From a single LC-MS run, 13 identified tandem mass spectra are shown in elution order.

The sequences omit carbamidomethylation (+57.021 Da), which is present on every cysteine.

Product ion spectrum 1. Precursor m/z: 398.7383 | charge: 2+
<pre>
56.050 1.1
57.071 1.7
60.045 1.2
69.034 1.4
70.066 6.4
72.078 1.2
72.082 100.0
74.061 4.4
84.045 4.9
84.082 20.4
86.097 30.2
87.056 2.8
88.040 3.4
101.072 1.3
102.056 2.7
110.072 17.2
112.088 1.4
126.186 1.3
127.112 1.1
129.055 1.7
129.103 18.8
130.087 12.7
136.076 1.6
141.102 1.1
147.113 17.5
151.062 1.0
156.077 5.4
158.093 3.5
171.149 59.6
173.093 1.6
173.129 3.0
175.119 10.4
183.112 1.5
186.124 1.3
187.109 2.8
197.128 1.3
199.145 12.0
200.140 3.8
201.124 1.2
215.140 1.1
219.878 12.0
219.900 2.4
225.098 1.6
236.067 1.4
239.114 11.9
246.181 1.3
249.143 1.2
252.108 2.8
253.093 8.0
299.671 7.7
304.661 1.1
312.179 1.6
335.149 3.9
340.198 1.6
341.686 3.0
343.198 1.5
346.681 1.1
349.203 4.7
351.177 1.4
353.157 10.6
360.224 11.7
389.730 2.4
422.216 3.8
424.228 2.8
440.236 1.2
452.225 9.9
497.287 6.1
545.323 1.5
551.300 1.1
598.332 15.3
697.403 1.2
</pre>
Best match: VVTHNVK
Certainty: 99%
Molecular formula: C35H61N11O10
Monoisotopic mass: 795.4603 Da
Precursor error: +2.2 ppm
Source protein: Thioredoxin domain-containing protein 17 (cl, Q9VMQ9)
Location: 2-8
Measured neutral mass: 795.462 Da
Stretches of unproven order: none
Fragment assignments: V immonium 72.082, T immonium 74.061, K-NH3 immonium 84.082, N immonium 87.056, H immonium 110.072, y1-H2O 129.103, y1-NH3 130.087, y1 147.113, a2 171.149, int VT-CO 173.129, int VT-H2O 183.112, b2 199.145, int VT 201.124, int TH 239.114, y2 246.181, y4(2+) 249.143, int HN 252.108, y5(2+) 299.671, int THN-H2O 335.149, y6-H2O(2+) 340.198, y3-NH3 343.198, y6(2+) 349.203, int HNV 351.177, int THN 353.157, y3 360.224, parent-H2O(2+) 389.730, int VTHN 452.225, y4 497.287, b5 551.300, y5 598.332, y6 697.403

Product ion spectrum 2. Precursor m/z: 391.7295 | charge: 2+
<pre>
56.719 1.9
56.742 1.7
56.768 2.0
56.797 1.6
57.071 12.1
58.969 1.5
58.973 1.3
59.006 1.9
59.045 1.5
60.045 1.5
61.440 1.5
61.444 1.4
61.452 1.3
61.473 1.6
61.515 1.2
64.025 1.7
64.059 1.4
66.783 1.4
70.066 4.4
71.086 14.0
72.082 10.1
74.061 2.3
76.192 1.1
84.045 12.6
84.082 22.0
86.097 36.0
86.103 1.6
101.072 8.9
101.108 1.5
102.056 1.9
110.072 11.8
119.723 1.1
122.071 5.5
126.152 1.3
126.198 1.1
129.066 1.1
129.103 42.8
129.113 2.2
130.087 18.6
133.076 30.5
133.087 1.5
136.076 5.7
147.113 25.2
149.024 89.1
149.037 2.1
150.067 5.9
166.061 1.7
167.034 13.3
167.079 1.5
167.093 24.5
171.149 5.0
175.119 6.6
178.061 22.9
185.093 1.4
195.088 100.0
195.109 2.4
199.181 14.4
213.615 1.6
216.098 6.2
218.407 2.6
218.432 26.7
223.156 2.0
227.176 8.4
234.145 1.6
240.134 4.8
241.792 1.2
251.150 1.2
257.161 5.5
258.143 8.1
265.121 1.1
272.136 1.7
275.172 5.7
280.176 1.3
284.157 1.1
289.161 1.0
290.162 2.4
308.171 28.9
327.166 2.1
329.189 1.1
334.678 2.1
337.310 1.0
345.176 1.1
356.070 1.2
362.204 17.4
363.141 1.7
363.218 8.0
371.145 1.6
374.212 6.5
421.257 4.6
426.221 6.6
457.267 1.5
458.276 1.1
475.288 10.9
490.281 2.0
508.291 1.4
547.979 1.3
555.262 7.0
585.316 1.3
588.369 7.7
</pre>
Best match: GHILSQK
Certainty: 99%
Molecular formula: C34H59N11O10
Monoisotopic mass: 781.4446 Da
Precursor error: -0.2 ppm
Source protein: Transmembrane emp24 domain-containing protein bai (bai, Q8SXY6)
Location: 66-72
Measured neutral mass: 781.444 Da
Stretches of unproven order: none
Fragment assignments: S immonium 60.045, Q-NH3 immonium 84.045, K-NH3 immonium 84.082, L/I immonium 86.097, Q immonium 101.072, K immonium 101.108, H immonium 110.072, y1-H2O 129.103, y1-NH3 130.087, y1 147.113, a2 167.093, b2 195.088, y2-H2O 257.161, y2-NH3 258.143, y2 275.172, a3 280.176, b3-H2O 290.162, b3 308.171, y3-NH3 345.176, y3 362.204, y6(2+) 363.218, b4 421.257, y4 475.288, b5-H2O 490.281, b5 508.291, y5 588.369

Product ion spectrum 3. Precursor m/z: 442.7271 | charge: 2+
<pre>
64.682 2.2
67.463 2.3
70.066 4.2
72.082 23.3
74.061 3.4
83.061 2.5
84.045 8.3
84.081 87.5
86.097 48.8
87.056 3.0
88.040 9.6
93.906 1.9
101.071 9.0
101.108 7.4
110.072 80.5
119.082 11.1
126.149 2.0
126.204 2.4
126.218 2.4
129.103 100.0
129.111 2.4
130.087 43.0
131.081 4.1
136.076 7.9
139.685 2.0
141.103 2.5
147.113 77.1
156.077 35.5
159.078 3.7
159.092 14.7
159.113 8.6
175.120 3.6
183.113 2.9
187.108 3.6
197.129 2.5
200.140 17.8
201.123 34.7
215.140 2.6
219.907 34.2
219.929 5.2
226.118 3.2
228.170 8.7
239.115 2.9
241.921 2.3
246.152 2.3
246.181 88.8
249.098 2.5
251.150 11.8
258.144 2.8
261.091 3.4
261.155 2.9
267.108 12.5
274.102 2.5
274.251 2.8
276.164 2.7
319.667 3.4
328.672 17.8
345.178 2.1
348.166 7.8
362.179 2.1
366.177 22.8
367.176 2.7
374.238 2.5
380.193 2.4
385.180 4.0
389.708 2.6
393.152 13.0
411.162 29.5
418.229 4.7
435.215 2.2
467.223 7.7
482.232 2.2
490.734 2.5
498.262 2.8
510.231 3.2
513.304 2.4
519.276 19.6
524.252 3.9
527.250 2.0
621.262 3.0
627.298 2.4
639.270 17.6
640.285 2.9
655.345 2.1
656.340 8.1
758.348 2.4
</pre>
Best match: DLHTGDVK
Certainty: 99%
Molecular formula: C37H61N11O14
Monoisotopic mass: 883.4399 Da
Precursor error: -0.3 ppm
Source protein: Cuticular protein 76Bc, isoform C (Cpr76Bc, Q4V6L8)
Location: 64-71
Measured neutral mass: 883.440 Da
Stretches of unproven order: D1-L2
Fragment assignments: V immonium 72.082, T immonium 74.061, K-NH3 immonium 84.081, L/I immonium 86.097, a1 88.040, K immonium 101.108, H immonium 110.072, y1-H2O 129.103, y1-NH3 130.087, int TG-CO 131.081, y1 147.113, int TG 159.078, a2 201.123, y2-H2O 228.170, int HT 239.115, y2 246.181, int LH 251.150, int TGD 274.102, y6-H2O(2+) 319.667, y6(2+) 328.672, b3-H2O 348.166, b3 366.177, int HTGD 411.162, y4 418.229, b4 467.223, y5 519.276, b5 524.252, b6-H2O 621.262, b6 639.270, y6 656.340

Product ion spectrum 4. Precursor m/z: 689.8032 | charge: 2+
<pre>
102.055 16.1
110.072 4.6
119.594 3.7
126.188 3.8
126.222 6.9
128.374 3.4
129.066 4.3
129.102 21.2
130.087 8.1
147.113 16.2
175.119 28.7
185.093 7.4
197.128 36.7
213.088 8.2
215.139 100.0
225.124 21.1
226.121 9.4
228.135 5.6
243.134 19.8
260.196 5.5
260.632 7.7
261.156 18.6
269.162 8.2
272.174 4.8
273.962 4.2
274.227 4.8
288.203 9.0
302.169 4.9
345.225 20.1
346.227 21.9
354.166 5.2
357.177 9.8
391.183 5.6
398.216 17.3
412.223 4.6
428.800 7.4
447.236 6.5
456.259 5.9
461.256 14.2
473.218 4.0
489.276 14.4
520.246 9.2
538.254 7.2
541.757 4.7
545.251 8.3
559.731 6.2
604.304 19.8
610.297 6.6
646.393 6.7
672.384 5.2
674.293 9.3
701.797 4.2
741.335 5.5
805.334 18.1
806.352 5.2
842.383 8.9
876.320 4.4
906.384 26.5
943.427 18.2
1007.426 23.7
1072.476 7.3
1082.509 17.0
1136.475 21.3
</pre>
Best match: EIETTMEM[Oxidation]HNK
Certainty: 99%
Molecular formula: C55H91N15O22S2
Monoisotopic mass: 1377.5905 Da
Precursor error: +1.0 ppm
Measured neutral mass: 1377.592 Da
Stretches of unproven order: E1-I2
Fragment assignments: a1 102.055, H immonium 110.072, y1-H2O 129.102, y1-NH3 130.087, y1 147.113, a2 215.139, b2-H2O 225.124, b2 243.134, y2 261.156, b3-H2O 354.166, y3 398.216, y4 545.251, b9(2+) 559.731, y5-CH4SO 610.297, y5 674.293, y6-CH4SO 741.335, y6 805.334, y7-CH4SO 842.383, y7 906.384, y8-CH4SO 943.427, y8 1007.426, y9-CH4SO 1072.476, y9 1136.475

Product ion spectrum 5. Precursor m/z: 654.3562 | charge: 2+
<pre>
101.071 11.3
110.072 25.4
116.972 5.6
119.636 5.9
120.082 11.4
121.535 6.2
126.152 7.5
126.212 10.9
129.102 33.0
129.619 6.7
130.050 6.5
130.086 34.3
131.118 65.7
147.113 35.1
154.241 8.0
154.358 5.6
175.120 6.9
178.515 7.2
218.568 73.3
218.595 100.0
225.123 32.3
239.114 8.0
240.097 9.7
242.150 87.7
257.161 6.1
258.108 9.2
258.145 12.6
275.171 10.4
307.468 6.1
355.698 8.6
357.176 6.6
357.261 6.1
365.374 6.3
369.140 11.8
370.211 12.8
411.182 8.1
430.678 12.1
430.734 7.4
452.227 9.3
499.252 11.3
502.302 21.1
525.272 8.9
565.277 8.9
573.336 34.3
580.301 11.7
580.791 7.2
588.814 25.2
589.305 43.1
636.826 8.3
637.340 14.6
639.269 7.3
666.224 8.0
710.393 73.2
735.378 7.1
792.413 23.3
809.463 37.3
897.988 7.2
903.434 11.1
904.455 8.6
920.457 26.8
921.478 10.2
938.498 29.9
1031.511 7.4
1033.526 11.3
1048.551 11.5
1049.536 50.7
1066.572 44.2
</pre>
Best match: IQQEVHANLQK
Certainty: 99%
Molecular formula: C56H94N18O18
Monoisotopic mass: 1306.6993 Da
Precursor error: -1.1 ppm
Measured neutral mass: 1306.698 Da
Stretches of unproven order: I1-Q2
Fragment assignments: Q immonium 101.071, H immonium 110.072, y1-H2O 129.102, y1-NH3 130.086, y1 147.113, b2-NH3 225.123, int QE-H2O 240.097, b2 242.150, y2-H2O 257.161, int QE 258.108, y2-NH3 258.145, y2 275.171, y6(2+) 355.698, int QEV 357.176, b3 370.211, b4 499.252, y4 502.302, y9-NH3(2+) 525.272, y5 573.336, b5-H2O 580.301, y10-H2O(2+) 588.814, y10-NH3(2+) 589.305, y6 710.393, b6 735.378, y7 809.463, b8-NH3 903.434, b8 920.457, y8-NH3 921.478, y8 938.498, y9-H2O 1048.551, y9-NH3 1049.536, y9 1066.572

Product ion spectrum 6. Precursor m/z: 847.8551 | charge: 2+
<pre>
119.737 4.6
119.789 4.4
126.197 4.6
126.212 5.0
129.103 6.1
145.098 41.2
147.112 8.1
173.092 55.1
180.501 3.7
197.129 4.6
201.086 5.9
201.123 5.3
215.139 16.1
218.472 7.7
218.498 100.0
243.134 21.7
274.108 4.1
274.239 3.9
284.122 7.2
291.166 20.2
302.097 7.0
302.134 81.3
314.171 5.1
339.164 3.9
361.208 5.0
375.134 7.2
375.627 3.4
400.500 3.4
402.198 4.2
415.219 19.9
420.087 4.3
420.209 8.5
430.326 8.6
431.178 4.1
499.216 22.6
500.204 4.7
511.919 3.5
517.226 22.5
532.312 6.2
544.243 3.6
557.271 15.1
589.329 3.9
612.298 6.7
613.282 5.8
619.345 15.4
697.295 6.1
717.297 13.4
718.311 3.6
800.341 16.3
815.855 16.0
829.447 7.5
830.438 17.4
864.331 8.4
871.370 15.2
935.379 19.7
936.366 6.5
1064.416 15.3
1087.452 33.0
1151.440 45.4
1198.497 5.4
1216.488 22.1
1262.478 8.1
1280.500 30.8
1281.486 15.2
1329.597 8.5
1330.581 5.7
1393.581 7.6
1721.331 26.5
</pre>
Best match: TAELESEAM[Oxidation]CHEGSK
Certainty: 99%
Molecular formula: C66H107N19O29S2
Monoisotopic mass: 1693.6924 Da
Precursor error: +1.9 ppm
Source protein: Coronin (coro, A0A0B4KEJ7)
Location: 205-219
Measured neutral mass: 1693.696 Da
Stretches of unproven order: T1-A2, G13-S14
Fragment assignments: y1-H2O 129.103, a2 145.098, y1 147.112, b2 173.092, int AE 201.086, int EL-CO 215.139, int EL 243.134, b3-H2O 284.122, y3 291.166, b3 302.134, int AEL 314.171, y4-H2O 402.198, b4 415.219, y4 420.209, y5 557.271, b6-H2O 613.282, y12(2+) 697.295, y6 717.297, y7-CH4SO 800.341, parent-CH4SO(2+) 815.855, y7 864.331, y8-CH4SO 871.370, y8 935.379, y9 1064.416, y10-CH4SO 1087.452, y10 1151.440, y11-CH4SO 1216.488, y11-H2O 1262.478, y11 1280.500, y12 1393.581

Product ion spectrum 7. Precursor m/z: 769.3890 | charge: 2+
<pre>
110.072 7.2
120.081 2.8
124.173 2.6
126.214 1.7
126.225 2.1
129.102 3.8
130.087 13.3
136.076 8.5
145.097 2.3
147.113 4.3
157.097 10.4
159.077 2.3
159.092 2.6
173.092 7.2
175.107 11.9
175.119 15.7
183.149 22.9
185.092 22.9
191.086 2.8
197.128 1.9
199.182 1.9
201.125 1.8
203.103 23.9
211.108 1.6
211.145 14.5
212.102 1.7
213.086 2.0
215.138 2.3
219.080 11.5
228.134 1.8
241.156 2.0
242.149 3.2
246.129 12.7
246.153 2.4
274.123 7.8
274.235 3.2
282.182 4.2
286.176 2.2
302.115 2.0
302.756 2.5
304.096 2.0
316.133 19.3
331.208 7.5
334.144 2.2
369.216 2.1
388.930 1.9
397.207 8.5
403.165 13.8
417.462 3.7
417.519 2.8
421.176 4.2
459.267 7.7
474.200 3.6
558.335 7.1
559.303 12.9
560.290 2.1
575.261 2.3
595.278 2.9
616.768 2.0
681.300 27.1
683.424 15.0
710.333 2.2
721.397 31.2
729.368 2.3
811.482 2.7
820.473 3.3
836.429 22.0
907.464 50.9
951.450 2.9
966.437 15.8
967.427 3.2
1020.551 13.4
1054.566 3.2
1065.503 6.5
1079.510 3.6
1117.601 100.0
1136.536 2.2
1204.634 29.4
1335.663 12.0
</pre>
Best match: TTMSPIADYVQGVR
Certainty: 99%
Molecular formula: C66H108N18O22S
Monoisotopic mass: 1536.7606 Da
Precursor error: +1.8 ppm
Source protein: Dihydroorotate dehydrogenase (quinone), mitochondrial (Dhod, P32748)
Location: 190-203
Measured neutral mass: 1536.763 Da
Stretches of unproven order: G12-V13
Fragment assignments: int GV-CO 129.102, Y immonium 136.076, int GV 157.097, a2 175.107, y1 175.119, int PI-CO 183.149, b2-H2O 185.092, int MS-CO 191.086, b2 203.103, int PI 211.145, int MS 219.080, int VQ 228.134, int PIA 282.182, b3-H2O 316.133, y3 331.208, b3 334.144, int SPIA 369.216, int PIAD 397.207, b4-H2O 403.165, b4 421.176, y4 459.267, y5 558.335, y10(2+) 559.303, y6 721.397, y7 836.429, y8 907.464, y9 1020.551, b10 1079.510, y10 1117.601, y11 1204.634, y12 1335.663
Another precursor seems to contribute: CLEAVGLDPDMYR/2 at m/z 769.85, with b2 274.123, b4 474.200, y5 681.300, y8 966.437, y9 1065.503, y10 1136.536

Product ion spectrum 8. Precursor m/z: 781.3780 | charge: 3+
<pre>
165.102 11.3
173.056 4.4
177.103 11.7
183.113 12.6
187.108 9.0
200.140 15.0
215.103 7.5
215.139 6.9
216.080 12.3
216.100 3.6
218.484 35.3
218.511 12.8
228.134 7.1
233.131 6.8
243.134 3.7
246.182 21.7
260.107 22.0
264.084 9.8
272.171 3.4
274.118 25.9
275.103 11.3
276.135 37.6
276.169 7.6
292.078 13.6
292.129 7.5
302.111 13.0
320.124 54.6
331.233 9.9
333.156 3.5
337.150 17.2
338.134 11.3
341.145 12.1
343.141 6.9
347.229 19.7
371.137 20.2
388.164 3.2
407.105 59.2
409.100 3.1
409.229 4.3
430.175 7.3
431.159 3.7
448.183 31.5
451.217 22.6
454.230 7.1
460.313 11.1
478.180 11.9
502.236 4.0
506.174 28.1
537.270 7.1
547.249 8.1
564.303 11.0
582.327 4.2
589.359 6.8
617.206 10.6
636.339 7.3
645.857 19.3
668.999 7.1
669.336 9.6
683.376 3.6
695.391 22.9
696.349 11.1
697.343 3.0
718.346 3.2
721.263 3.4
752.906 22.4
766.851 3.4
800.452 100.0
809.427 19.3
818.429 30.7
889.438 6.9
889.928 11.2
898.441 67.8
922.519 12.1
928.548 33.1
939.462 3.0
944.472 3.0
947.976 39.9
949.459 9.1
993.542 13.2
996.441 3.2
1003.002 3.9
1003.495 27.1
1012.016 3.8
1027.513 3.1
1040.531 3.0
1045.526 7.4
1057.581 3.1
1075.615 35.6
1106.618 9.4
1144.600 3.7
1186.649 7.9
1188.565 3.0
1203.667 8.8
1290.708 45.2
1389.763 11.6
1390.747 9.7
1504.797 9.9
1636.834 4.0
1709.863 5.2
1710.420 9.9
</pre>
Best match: DGFQVCMDVSQFKPNELTVK
Certainty: 99%
Molecular formula: C102H160N26O33S2
Monoisotopic mass: 2341.1083 Da
Precursor error: +1.7 ppm
Source protein: Heat shock protein 27 (Hsp27, P02518)
Location: 88-107
Measured neutral mass: 2341.112 Da
Stretches of unproven order: D1-G2, P14-N15, V19-K20
Fragment assignments: b2 173.056, int VS 187.108, int QV-CO 200.140, int DV 215.103, int LT 215.139, int SQ 216.100, int QV 228.134, int EL 243.134, y2 246.182, int VC 260.107, int CM-CO 264.084, int FQ 276.135, int FK 276.169, int CM 292.078, a3 292.129, b3-H2O 302.111, b3 320.124, int GFQ 333.156, int PNE 341.145, y3 347.229, int QVC 388.164, int CMD 407.105, b4-H2O 430.175, b4-NH3 431.159, b4 448.183, int PNEL 454.230, y4 460.313, int VCMD 506.174, b5 547.249, y5 589.359, y11(2+) 645.857, y12(2+) 695.391, y13(2+) 752.906, y7 800.452, y14-H2O(2+) 809.427, y14(2+) 818.429, y15-H2O(2+) 889.438, y15-NH3(2+) 889.928, y15(2+) 898.441, y8 928.548, y16-NH3(2+) 939.462, y16(2+) 947.976, y17-H2O(2+) 1003.002, y17-NH3(2+) 1003.495, y9 1075.615, y10-NH3 1186.649, y10 1203.667, y11 1290.708, y12 1389.763, y13 1504.797

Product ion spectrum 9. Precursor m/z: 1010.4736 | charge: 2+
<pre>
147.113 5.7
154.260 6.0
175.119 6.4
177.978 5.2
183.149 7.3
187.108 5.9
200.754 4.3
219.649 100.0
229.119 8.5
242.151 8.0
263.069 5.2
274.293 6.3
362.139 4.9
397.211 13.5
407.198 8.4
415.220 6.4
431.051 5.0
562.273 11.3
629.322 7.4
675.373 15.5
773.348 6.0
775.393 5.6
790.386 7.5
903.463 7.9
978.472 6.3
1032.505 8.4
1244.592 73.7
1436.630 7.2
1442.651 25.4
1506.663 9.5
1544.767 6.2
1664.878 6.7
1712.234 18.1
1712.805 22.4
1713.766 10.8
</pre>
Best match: LDVSVDM[Oxidation]PDELDLSNWR
Certainty: 99%
Molecular formula: C86H134N22O32S
Monoisotopic mass: 2018.9255 Da
Precursor error: +3.5 ppm
Source protein: Ubiquitin carboxyl-terminal hydrolase (Usp5, Q9VZU7)
Location: 589-605
Measured neutral mass: 2018.933 Da
Stretches of unproven order: L1-D2, V3-S4, P8-D9, D12-L13, S14-W16
Fragment assignments: y1 175.119, b2 229.119, int VDM[Oxidation] 362.139, b4-H2O 397.211, b4 415.220, y4 562.273, b6 629.322, y6 790.386, y7 903.463, parent-CH4SO(2+) 978.472, y8 1032.505, y10 1244.592, y12-CH4SO 1442.651, y12 1506.663

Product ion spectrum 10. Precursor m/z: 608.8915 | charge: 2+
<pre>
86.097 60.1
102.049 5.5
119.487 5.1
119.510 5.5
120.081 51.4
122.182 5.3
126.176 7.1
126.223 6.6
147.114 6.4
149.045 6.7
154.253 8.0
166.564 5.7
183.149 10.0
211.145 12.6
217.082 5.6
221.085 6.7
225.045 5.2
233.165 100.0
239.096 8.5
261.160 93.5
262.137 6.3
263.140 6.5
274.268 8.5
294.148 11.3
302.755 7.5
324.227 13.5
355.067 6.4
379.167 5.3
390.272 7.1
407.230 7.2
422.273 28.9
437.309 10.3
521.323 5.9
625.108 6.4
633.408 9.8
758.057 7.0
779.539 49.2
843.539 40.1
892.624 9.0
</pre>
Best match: LFLPLLLLM[Oxidation]K
Certainty: 99%
Molecular formula: C61H105N11O12S
Monoisotopic mass: 1215.7665 Da
Precursor error: +1.6 ppm
Source protein: Osiris 20 (Osi20, Q9VI07)
Location: 145-154
Measured neutral mass: 1215.768 Da
Stretches of unproven order: L1-F2, P4-L5
Fragment assignments: L/I immonium 86.097, F immonium 120.081, y1 147.114, int LP-CO 183.149, int LP 211.145, a2 233.165, b2 261.160, y2 294.148, int LPL 324.227, y7-CH4SO(2+) 390.272, y3 407.230, y7(2+) 422.273, int LPLL 437.309, y5 633.408, y7-CH4SO 779.539, y7 843.539, y8-CH4SO 892.624

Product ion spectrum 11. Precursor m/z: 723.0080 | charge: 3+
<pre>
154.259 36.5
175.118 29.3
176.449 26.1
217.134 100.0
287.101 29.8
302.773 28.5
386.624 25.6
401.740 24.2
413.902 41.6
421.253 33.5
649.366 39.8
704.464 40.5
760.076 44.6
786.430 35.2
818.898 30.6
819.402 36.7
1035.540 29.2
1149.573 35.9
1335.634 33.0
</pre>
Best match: DGNPFGPFWDTFHIDFVR
Certainty: 90%
Molecular formula: C104H135N25O27
Monoisotopic mass: 2165.9959 Da
Precursor error: +2.9 ppm
Source protein: GDP-fucose protein O-fucosyltransferase 1 (O-fut1, Q9V6X7)
Location: 145-162
Measured neutral mass: 2166.002 Da
Stretches of unproven order: D1-N3, P4-F5, G6-F8, D10-F12, I14-D15, F16-V17
Fragment assignments: y1 175.118, b3 287.101, y3 421.253, y5 649.366, y6 786.430, y13(2+) 818.898, y13(2+) iso1 819.402, y9 1149.573, y10 1335.634

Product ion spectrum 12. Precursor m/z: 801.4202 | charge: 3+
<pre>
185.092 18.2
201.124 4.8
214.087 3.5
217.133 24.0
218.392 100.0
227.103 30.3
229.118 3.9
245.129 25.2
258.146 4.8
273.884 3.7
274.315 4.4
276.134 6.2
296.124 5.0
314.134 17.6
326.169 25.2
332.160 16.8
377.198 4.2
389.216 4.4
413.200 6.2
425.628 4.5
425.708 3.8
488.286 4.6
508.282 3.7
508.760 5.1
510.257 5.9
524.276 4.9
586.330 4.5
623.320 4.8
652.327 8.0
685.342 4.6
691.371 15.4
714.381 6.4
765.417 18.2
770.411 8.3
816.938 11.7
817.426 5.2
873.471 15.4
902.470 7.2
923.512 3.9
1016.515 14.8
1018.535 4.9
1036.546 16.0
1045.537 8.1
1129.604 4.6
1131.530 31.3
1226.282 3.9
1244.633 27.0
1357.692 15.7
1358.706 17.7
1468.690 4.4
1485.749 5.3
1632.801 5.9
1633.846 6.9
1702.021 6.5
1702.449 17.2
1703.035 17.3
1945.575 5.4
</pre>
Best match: FPSPEVLFQIIDNHLQFTEK
Certainty: 99%
Molecular formula: C113H168N26O32
Monoisotopic mass: 2401.2318 Da
Precursor error: +2.9 ppm
Source protein: Thioredoxin reductase-like selenoprotein T homolog CG3887 (SelT, Q9VMV6)
Location: 170-189
Measured neutral mass: 2401.239 Da
Stretches of unproven order: F1-P2, P4-V6, T18-K20
Fragment assignments: a2 217.133, b2 245.129, y2-H2O 258.146, int SPE-H2O 296.124, int SPE 314.134, int PEV 326.169, b3 332.160, y3 377.198, int LFQ 389.216, int SPEV 413.200, int VLFQ 488.286, y8(2+) 508.760, int PSPEV 510.257, y4 524.276, y5 652.327, int PEVLFQ 714.381, y6 765.417, b7 770.411, y13(2+) 816.938, y14(2+) 873.471, y7 902.470, y8 1016.515, b9 1045.537, y9 1131.530, y10 1244.633, y11 1357.692, y11 iso1 1358.706, y12 1485.749

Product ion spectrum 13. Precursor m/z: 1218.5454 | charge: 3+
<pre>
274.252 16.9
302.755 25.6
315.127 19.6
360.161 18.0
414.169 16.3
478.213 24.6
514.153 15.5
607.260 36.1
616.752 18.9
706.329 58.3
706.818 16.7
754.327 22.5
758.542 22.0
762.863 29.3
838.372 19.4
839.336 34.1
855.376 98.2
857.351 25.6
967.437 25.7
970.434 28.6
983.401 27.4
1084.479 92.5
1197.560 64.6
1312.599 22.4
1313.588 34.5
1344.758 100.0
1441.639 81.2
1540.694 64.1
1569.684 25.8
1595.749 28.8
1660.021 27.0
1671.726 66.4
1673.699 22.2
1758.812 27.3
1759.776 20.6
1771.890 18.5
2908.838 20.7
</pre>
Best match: SYYEQWLQEENVGQEVMVEDLTQTFEDSEK
Certainty: 90%
Molecular formula: C159H233N37O60S
Monoisotopic mass: 3652.6039 Da
Precursor error: +2.9 ppm
Measured neutral mass: 3652.614 Da
Stretches of unproven order: S1-Y3, E4-W6, Q8-V12, G13-V16, T22-Q23, D27-K30
Fragment assignments: int EVM 360.161, b3 414.169, y4 478.213, y5 607.260, y6 754.327, b6-H2O 839.336, y7 855.376, b6 857.351, b7 970.434, y9 1084.479, y10 1197.560, y11 1312.599, y12 1441.639, y13 1540.694, b12 1569.684, y14 1671.726

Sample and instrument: Source species: Drosophila melanogaster. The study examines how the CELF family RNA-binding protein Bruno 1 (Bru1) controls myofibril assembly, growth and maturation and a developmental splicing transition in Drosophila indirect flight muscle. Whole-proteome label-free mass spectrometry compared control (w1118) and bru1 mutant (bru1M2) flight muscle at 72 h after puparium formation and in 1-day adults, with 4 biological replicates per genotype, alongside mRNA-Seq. Sample details: material: flight muscle. Digestion protease: trypsin. Measured on Q Exactive HF (HCD).